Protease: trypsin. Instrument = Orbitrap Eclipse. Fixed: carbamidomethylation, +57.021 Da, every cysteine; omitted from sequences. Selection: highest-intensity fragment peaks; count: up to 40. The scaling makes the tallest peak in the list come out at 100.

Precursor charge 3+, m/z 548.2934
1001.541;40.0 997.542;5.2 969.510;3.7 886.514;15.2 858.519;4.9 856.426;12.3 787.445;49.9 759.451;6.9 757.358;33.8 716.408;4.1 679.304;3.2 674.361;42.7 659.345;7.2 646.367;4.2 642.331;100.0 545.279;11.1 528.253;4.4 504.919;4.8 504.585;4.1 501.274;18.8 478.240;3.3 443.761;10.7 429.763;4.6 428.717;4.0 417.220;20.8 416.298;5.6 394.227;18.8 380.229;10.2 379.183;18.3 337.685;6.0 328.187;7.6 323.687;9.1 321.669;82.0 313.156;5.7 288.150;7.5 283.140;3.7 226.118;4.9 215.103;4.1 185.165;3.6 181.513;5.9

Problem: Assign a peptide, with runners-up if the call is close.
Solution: ASRYPVLVDPQGQGR [secure, 99%]

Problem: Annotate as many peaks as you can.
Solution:
mz,ion
215.103,internal-VD
226.118,internal-PQ
283.140,internal-PQG
288.150,b5++
313.156,y6-NH3++
321.669,y6++
328.187,internal-LVD
337.685,b6++
379.183,y7++
394.227,b7++
417.220,y4
428.717,y8++
443.761,b8++
478.240,b4
501.274,b9++
528.253,y5-NH3
545.279,y5
642.331,y6
646.367,a6
674.361,b6
757.358,y7
759.451,a7
787.445,b7
856.426,y8
858.519,a8
886.514,b8
969.510,y9
1001.541,b9

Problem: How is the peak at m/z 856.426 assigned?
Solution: m/z 856.426 is identified as y8, representing the last 8 residues (VDPQGQGR), charge 1+.